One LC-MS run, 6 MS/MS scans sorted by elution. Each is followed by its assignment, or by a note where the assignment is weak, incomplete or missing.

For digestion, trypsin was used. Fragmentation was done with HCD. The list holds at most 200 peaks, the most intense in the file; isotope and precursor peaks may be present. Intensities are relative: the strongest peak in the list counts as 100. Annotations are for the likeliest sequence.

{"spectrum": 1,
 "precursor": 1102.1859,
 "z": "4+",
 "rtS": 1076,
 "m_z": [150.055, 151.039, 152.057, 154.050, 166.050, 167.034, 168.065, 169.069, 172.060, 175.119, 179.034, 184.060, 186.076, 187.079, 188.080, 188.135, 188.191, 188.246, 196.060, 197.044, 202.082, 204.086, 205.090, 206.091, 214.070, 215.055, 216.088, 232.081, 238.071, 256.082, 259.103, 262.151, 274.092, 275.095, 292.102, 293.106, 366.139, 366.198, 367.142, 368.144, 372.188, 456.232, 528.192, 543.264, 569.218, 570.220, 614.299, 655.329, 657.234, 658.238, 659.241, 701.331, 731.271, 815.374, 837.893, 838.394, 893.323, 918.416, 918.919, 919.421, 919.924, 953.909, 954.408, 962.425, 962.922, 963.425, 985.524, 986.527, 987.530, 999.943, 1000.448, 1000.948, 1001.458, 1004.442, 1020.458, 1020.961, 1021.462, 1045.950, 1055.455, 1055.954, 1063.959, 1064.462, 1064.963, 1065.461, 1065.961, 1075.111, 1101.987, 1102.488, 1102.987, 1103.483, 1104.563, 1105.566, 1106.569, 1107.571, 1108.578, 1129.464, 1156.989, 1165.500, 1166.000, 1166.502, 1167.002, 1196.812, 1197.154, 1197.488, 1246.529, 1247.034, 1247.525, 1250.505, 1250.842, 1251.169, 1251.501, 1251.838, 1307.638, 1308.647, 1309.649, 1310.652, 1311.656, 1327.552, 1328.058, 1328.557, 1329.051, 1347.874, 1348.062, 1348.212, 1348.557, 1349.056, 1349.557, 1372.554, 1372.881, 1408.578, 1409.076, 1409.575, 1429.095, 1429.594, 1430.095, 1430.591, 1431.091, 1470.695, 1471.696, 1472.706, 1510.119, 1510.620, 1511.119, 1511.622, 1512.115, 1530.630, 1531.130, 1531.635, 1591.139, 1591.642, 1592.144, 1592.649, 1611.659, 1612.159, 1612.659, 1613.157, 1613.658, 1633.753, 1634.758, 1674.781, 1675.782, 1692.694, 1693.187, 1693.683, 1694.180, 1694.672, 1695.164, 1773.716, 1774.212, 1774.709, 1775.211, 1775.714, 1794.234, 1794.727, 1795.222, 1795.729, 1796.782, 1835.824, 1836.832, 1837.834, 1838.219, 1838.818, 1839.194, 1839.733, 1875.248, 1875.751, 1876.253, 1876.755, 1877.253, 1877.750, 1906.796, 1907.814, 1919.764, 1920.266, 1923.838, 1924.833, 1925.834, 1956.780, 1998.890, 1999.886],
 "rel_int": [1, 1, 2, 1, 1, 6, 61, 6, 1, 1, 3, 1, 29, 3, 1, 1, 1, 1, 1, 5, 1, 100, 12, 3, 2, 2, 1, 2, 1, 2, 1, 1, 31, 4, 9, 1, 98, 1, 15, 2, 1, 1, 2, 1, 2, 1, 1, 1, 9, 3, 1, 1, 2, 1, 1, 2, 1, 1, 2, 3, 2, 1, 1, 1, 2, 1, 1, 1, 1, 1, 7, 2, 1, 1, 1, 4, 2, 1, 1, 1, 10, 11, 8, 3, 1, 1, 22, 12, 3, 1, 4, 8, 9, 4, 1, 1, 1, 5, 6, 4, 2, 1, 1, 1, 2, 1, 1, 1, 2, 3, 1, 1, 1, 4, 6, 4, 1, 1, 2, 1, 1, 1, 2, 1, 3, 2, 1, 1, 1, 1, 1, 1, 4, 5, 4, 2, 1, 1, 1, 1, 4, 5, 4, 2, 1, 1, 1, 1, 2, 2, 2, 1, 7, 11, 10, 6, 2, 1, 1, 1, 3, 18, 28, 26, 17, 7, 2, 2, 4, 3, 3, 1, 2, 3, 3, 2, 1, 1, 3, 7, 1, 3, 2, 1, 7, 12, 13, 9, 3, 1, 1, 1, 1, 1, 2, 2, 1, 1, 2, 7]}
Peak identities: none
Potential peptides: unassigned

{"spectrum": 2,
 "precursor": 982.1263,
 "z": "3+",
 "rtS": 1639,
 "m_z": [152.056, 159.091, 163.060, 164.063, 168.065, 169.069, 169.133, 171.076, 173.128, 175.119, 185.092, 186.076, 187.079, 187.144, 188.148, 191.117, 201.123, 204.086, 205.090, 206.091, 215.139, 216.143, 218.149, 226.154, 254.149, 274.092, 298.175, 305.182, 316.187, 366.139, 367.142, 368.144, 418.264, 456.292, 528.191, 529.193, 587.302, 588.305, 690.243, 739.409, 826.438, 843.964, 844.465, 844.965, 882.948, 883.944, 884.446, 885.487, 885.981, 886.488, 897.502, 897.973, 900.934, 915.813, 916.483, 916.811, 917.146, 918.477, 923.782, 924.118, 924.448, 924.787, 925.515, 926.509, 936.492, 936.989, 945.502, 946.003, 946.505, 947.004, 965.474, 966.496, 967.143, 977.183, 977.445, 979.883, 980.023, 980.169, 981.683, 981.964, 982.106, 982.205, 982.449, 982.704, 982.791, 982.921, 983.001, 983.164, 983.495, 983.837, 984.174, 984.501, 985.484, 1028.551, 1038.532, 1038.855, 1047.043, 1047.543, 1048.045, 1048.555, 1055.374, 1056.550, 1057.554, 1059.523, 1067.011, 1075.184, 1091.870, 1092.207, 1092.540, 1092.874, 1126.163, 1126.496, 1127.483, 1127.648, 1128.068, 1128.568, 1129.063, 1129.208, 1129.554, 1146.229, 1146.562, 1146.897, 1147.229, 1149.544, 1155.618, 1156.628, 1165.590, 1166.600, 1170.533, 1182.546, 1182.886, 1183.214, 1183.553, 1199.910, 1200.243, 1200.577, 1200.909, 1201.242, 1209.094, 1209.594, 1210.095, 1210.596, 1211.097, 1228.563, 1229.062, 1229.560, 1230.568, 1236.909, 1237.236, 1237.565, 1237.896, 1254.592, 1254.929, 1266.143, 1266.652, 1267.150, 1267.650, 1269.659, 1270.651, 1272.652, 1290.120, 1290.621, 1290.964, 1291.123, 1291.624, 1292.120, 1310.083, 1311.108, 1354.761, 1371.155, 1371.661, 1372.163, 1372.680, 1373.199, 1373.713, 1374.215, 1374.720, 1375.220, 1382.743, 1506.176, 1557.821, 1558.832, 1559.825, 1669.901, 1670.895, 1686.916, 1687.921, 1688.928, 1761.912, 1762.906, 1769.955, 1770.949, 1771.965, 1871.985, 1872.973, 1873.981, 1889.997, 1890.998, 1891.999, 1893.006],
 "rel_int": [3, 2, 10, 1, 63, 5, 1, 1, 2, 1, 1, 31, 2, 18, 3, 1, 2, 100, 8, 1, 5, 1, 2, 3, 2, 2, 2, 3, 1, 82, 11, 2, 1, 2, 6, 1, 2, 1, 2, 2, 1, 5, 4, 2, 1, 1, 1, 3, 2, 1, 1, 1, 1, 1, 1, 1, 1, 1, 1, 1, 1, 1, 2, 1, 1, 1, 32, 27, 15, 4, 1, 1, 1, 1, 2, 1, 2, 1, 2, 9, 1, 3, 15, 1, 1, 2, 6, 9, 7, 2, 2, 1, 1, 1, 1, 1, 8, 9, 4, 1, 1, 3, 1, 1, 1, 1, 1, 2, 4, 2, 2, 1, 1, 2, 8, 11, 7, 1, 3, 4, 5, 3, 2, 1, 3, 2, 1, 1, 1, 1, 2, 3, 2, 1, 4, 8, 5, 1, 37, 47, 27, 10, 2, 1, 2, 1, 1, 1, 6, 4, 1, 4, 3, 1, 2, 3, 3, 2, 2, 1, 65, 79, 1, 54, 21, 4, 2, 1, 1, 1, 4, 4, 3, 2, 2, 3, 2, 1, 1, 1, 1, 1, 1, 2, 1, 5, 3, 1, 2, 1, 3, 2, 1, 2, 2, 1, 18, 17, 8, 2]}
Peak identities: HexNAc-2H2O 168.065 | HexNAc-2H2O isotope 169.069 | a2 173.128 | HexNAc-H2O 186.076 | HexNAc-H2O isotope 187.079 | b2 201.123 | HexNAc 204.086 | HexNAc isotope 205.090 | HexNAc 2nd isotope 206.091 | y2 218.149 | y3 305.182 | HexHexNAc 366.139 | HexHexNAc isotope 367.142 | HexHexNAc 2nd isotope 368.144 | b4 456.292 | Hex2HexNAc 528.191 | Hex2HexNAc isotope 529.193 | b7 739.409 | Y0++ 843.964 | Y0++ isotope 844.465 | Y0++ 2nd isotope 844.965 | b9 925.515 | Y1++ 945.502 | Y1++ isotope 946.003 | Y1++ 2nd isotope 946.505 | Y1++ 3rd isotope 947.004 | a10 1028.551 | b10-H2O 1038.532 | Y2++ 1047.043 | Y2++ isotope 1047.543 | Y2++ 2nd isotope 1048.045 | Y2++ 3rd isotope 1048.555 | b10 1056.550 | b10 isotope 1057.554 | Y3++ 1128.068 | Y3++ isotope 1128.568 | Y3++ 2nd isotope 1129.063 | b11 1155.618 | b11 isotope 1156.628 | Y4++ 1209.094 | Y4++ isotope 1209.594 | Y4++ 2nd isotope 1210.095 | Y4++ 3rd isotope 1210.596 | b12 1269.659 | Y5++ 1290.120 | Y5++ isotope 1290.621 | Y5++ 2nd isotope 1291.123 | Y5++ 3rd isotope 1291.624 | Y0 1686.916 | Y0 isotope 1687.921 | Y0 2nd isotope 1688.928 | Y1 1889.997 | Y1 isotope 1890.998 | Y1 2nd isotope 1891.999 | Y1 3rd isotope 1893.006
Potential peptides:
* VTVRPGESVMVN[+1257.4494]ISAK, probability 90%

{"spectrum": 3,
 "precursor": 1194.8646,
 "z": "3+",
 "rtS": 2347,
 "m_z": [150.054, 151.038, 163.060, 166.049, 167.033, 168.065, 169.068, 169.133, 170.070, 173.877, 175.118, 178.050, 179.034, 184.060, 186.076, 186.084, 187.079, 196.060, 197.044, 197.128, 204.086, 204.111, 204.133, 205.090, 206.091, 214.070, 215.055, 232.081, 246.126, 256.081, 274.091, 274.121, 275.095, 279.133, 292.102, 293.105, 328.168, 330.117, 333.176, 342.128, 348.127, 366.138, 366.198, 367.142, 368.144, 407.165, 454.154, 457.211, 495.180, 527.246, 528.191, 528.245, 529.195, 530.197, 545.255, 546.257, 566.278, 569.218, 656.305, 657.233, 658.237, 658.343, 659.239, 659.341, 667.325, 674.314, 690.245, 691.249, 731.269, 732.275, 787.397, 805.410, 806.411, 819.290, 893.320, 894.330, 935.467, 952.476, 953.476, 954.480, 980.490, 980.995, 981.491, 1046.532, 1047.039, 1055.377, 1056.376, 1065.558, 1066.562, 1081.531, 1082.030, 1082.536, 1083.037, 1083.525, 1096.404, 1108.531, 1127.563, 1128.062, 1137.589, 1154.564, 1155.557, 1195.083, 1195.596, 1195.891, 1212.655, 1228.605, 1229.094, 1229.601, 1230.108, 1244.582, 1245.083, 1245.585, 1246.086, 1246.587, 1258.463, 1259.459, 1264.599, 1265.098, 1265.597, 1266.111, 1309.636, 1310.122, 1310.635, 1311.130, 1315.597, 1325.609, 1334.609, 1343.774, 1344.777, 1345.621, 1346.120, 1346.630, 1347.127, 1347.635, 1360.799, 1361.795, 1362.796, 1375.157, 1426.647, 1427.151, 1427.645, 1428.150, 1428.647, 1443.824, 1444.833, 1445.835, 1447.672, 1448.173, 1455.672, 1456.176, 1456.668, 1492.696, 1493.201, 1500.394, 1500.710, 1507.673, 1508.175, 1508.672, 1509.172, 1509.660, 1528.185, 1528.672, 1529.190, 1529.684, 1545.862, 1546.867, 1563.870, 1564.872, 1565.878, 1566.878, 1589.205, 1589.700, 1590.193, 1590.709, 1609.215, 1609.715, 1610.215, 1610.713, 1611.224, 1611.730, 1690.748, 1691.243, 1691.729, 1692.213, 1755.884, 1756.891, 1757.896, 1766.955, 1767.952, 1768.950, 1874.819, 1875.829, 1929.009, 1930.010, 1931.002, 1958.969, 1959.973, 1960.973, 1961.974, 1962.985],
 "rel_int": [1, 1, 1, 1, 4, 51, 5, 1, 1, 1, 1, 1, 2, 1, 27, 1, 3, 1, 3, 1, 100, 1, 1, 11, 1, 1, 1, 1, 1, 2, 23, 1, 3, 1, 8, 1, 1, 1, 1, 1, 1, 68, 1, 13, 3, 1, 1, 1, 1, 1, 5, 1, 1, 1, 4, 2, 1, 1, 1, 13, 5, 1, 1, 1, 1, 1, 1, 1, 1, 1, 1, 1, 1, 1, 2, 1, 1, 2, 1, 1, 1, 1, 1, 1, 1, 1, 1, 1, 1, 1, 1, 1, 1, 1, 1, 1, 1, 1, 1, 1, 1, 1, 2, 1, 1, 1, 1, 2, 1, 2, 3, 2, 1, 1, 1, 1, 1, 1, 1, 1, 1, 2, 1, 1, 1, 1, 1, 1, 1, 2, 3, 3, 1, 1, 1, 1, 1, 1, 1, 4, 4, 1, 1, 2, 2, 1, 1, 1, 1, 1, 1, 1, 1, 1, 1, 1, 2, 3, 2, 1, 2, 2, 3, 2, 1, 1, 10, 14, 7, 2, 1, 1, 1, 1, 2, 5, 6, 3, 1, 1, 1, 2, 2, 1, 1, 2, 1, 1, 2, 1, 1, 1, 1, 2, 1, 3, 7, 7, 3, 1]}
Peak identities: none
Potential peptides: unknown

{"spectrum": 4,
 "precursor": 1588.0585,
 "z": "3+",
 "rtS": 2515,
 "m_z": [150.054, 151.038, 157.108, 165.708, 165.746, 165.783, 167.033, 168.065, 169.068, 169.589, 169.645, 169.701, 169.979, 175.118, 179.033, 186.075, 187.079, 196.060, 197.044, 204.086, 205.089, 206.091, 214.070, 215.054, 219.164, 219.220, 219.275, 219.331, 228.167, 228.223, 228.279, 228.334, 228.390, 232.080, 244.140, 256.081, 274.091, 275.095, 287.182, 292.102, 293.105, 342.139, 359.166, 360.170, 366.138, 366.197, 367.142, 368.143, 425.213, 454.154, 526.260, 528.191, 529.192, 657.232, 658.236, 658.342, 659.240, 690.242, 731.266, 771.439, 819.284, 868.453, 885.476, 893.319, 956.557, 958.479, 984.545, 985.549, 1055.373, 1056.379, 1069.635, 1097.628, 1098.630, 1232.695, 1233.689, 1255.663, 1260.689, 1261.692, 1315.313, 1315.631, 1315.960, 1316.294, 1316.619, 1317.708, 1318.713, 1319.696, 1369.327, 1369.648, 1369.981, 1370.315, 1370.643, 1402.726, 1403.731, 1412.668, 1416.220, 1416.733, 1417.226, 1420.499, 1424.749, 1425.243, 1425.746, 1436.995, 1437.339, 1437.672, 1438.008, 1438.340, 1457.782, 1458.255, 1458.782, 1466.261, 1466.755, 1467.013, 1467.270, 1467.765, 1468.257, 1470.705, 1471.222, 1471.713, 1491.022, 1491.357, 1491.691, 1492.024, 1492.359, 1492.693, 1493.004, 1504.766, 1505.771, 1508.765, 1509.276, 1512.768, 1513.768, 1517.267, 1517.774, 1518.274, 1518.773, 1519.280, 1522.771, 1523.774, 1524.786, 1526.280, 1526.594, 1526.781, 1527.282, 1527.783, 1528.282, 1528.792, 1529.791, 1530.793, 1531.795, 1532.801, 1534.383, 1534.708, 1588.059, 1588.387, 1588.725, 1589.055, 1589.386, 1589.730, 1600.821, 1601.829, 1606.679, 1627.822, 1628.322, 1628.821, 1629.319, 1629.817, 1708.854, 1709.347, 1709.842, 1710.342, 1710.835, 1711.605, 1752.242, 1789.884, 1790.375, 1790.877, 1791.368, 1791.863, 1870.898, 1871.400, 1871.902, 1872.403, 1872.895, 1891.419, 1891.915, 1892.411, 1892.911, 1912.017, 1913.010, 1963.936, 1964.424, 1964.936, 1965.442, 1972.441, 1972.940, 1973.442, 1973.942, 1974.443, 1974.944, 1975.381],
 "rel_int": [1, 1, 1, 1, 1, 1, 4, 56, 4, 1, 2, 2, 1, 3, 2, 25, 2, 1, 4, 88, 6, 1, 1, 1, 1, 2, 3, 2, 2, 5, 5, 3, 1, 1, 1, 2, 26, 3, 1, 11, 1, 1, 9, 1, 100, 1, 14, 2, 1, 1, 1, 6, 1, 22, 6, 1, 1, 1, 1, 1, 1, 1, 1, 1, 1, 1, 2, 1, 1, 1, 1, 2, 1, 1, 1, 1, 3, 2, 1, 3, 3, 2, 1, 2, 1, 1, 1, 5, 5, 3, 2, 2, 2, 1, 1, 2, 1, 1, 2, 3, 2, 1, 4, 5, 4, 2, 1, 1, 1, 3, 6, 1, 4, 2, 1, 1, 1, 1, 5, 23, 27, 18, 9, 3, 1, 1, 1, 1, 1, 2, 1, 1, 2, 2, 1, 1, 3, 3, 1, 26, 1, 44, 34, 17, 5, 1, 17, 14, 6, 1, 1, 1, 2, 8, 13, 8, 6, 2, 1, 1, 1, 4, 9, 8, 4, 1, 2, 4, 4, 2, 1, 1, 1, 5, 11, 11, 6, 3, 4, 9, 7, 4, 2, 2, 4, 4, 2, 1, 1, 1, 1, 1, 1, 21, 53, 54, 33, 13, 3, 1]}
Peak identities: y1-H2O 157.108 | HexNAc-2H2O 168.065 | HexNAc-2H2O isotope 169.068 | y1 175.118 | HexNAc-H2O 186.075 | HexNAc-H2O isotope 187.079 | HexNAc 204.086 | HexNAc isotope 205.089 | HexNAc 2nd isotope 206.091 | b2 244.140 | NeuAc-H2O 274.091 | NeuAc-H2O isotope 275.095 | NeuAc 292.102 | NeuAc isotope 293.105 | b3 359.166 | b3 isotope 360.170 | HexHexNAc 366.138 | HexHexNAc isotope 367.142 | HexHexNAc 2nd isotope 368.143 | Hex2HexNAc 528.191 | Hex2HexNAc isotope 529.192 | HexHexNAcNeuAc 657.232 | HexHexNAcNeuAc isotope 658.236 | HexHexNAcNeuAc 2nd isotope 659.240 | b8-NH3 868.453 | b8 885.476 | b9 984.545 | b9 isotope 985.549 | a10 1069.635 | b10 1097.628 | b10 isotope 1098.630 | a11 1232.695 | a11 isotope 1233.689 | b11 1260.689 | b11 isotope 1261.692 | b12 1317.708 | b12 isotope 1318.713 | Y0++ 1424.749 | Y0++ isotope 1425.243 | Y0++ 2nd isotope 1425.746 | b14-NH3 1512.768 | b14-NH3 isotope 1513.768 | Y1++ 1526.280 | Y1++ isotope 1526.781 | Y1++ 2nd isotope 1527.282 | Y1++ 3rd isotope 1527.783 | b14 1529.791 | b14 isotope 1530.793 | b14 2nd isotope 1531.795 | b14 3rd isotope 1532.801 | parent+++ 1588.059 | parent+++ isotope 1588.387 | parent+++ 2nd isotope 1588.725 | parent+++ 3rd isotope 1589.055 | b15 1600.821 | b15 isotope 1601.829 | Y2++ 1627.822 | Y2++ isotope 1628.322 | Y2++ 2nd isotope 1628.821 | Y2++ 3rd isotope 1629.319 | Y3++ 1708.854 | Y3++ isotope 1709.347 | Y3++ 2nd isotope 1709.842 | Y3++ 3rd isotope 1710.342 | Y4++ 1789.884 | Y4++ isotope 1790.375 | Y4++ 2nd isotope 1790.877 | Y4++ 3rd isotope 1791.368 | Y5++ 1870.898 | Y5++ isotope 1871.400 | Y5++ 2nd isotope 1871.902 | Y5++ 3rd isotope 1872.403
Potential peptides:
* RSDSVILNVLYGPDAPTISPLN[+1913.6770]TSYR, probability 90%

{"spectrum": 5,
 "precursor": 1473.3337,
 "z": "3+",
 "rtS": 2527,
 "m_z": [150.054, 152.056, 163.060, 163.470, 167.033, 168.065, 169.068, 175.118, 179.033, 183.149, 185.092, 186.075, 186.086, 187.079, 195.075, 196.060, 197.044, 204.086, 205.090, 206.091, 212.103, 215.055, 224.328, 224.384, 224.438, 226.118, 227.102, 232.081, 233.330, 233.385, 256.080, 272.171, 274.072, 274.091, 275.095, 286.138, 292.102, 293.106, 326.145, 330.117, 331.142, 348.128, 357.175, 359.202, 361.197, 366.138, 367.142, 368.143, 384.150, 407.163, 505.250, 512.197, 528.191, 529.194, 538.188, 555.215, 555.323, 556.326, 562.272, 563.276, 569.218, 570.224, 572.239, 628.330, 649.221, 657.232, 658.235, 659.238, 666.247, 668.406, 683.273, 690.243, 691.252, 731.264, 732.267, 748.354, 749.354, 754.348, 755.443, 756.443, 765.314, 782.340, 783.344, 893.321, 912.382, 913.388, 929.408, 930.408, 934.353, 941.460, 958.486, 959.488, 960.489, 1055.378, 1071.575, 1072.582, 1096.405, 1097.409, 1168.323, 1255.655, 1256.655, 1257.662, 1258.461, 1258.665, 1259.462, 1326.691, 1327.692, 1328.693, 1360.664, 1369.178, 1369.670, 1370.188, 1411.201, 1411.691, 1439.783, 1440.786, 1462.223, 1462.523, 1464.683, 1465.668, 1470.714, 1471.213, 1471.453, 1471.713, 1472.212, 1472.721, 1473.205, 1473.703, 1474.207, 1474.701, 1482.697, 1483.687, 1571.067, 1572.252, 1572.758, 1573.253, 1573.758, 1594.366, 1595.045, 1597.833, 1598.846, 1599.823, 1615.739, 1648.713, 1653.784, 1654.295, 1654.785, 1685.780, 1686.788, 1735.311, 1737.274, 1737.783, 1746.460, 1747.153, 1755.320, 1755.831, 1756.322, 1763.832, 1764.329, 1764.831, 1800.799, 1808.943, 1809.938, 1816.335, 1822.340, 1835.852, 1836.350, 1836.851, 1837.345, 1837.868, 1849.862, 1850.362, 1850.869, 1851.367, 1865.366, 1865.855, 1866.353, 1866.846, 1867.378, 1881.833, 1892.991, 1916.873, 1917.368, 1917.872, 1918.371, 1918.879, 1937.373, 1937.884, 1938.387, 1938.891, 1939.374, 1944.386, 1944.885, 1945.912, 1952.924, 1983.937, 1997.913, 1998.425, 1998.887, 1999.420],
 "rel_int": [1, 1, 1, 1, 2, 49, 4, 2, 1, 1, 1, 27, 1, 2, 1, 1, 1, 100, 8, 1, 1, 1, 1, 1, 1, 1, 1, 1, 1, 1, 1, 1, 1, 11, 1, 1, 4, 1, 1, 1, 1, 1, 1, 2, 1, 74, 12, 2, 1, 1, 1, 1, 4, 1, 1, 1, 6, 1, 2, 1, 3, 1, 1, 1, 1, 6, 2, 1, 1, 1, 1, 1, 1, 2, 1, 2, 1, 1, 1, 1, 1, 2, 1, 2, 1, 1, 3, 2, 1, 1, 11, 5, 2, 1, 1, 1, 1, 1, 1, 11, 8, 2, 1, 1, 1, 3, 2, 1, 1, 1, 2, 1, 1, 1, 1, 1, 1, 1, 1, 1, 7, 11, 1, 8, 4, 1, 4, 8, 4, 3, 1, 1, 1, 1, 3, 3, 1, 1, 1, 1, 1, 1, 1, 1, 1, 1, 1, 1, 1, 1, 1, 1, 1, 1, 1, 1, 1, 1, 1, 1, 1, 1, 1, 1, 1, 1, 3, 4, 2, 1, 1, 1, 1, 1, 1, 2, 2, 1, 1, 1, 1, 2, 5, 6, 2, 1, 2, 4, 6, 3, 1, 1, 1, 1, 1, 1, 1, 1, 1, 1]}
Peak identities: HexNAc-2H2O 168.065 | HexNAc-2H2O isotope 169.068 | y1 175.118 | int PS 185.092 | HexNAc-H2O 186.075 | HexNAc-H2O isotope 187.079 | HexNAc 204.086 | HexNAc isotope 205.090 | HexNAc 2nd isotope 206.091 | b2 212.103 | NeuAc-H2O 274.091 | NeuAc-H2O isotope 275.095 | NeuAc 292.102 | NeuAc isotope 293.106 | int PNN 326.145 | int GSW 331.142 | HexHexNAc 366.138 | HexHexNAc isotope 367.142 | HexHexNAc 2nd isotope 368.143 | Hex2HexNAc 528.191 | Hex2HexNAc isotope 529.194 | y5 562.272 | y5 isotope 563.276 | HexHexNAcNeuAc 657.232 | HexHexNAcNeuAc isotope 658.235 | HexHexNAcNeuAc 2nd isotope 659.238 | b6-NH3 666.247 | b6 683.273 | y6 748.354 | y6 isotope 749.354 | a7 754.348 | b7-NH3 765.314 | b7 782.340 | b7 isotope 783.344 | b8-NH3 912.382 | b8-NH3 isotope 913.388 | b8 929.408 | b8 isotope 930.408 | y8 958.486 | y8 isotope 959.488 | y8 2nd isotope 960.489 | y11 1255.655 | y11 isotope 1256.655 | y11 2nd isotope 1257.662 | y11 3rd isotope 1258.665 | y12 1326.691 | y12 isotope 1327.692 | y12 2nd isotope 1328.693 | y13 1439.783 | y13 isotope 1440.786 | Y1++ 1470.714 | Y1++ isotope 1471.213 | Y1++ 2nd isotope 1471.713 | Y1++ 3rd isotope 1472.212 | Y2++ 1572.252 | Y2++ isotope 1572.758 | Y2++ 2nd isotope 1573.253 | Y2++ 3rd isotope 1573.758
Potential peptides:
* NPNNDQVFPNGTLAPSIPIWGGSWR plus an N-glycan near 1679 Da; its composition is open, taking the precursor as the M+2 isotope peak, probability 90%

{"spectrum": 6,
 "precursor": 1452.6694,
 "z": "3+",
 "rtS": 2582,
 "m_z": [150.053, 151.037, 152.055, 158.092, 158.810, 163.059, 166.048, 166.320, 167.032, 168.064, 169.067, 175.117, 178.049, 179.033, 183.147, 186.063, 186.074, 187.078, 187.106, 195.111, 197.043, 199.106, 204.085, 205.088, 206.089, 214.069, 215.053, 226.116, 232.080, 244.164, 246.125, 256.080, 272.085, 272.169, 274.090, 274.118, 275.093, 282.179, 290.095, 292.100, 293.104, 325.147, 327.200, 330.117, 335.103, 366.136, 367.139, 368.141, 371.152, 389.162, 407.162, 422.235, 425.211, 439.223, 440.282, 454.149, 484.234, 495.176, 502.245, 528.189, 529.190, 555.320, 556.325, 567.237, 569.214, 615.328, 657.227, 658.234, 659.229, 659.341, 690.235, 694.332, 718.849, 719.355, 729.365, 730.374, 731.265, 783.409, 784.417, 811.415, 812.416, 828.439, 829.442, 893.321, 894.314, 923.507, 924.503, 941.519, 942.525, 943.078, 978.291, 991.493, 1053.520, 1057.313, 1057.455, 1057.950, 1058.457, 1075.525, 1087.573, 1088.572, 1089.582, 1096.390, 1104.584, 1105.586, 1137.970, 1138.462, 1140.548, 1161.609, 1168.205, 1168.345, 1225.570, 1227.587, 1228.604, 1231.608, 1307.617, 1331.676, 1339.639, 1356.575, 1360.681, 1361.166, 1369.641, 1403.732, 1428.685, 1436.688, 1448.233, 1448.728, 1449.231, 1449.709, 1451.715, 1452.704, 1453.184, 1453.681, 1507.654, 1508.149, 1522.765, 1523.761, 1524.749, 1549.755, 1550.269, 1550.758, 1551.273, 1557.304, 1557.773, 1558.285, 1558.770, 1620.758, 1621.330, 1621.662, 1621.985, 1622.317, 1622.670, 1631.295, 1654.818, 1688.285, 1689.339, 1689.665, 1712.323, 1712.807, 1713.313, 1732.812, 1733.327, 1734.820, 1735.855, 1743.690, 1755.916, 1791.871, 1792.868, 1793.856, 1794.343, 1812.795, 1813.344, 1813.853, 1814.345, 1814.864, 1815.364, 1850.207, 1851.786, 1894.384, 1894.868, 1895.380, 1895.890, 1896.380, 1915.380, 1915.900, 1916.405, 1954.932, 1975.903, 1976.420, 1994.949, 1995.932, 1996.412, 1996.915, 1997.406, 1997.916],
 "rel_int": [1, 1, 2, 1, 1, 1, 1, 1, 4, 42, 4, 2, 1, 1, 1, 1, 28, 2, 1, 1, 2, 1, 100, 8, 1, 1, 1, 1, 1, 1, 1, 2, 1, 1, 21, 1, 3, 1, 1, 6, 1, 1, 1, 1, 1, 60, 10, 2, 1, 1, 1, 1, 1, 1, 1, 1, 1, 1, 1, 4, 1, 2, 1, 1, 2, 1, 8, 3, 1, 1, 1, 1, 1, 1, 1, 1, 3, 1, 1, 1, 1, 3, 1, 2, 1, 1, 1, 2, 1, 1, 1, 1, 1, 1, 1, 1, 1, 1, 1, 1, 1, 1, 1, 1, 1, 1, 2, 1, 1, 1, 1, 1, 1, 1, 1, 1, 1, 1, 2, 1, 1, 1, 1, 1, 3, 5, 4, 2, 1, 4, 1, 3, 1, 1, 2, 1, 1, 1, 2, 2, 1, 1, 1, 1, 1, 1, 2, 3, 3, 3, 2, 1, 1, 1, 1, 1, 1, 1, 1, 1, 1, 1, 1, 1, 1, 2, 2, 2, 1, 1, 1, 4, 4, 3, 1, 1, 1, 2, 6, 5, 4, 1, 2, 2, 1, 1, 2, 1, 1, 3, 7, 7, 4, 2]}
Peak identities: HexNAc-2H2O 168.064 | HexNAc-2H2O isotope 169.067 | y1 175.117 | HexNAc-H2O 186.074 | HexNAc-H2O isotope 187.078 | int SV 187.106 | int PT 199.106 | HexNAc 204.085 | HexNAc isotope 205.088 | int LNV 327.200 | HexHexNAc 366.136 | HexHexNAc isotope 367.139 | HexHexNAc 2nd isotope 368.141 | b4-H2O 371.152 | b4 389.162 | y3 425.211 | int VILN 440.282 | b5 502.245 | Hex2HexNAc 528.189 | Hex2HexNAc isotope 529.190 | b8 828.439 | b8 isotope 829.442 | b9 941.519 | b9 isotope 942.525 | b10 1104.584 | b10 isotope 1105.586 | b11 1161.609 | Y1++ 1448.233 | Y1++ isotope 1448.728 | Y1++ 2nd isotope 1449.231 | Y2++ 1549.755 | Y2++ isotope 1550.269 | Y2++ 2nd isotope 1550.758 | Y2++ 3rd isotope 1551.273
Potential peptides:
* SDSVILNVLYGPDAPTISPLNTSYR plus an N-glycan near 1664 Da; its composition is open, probability 90%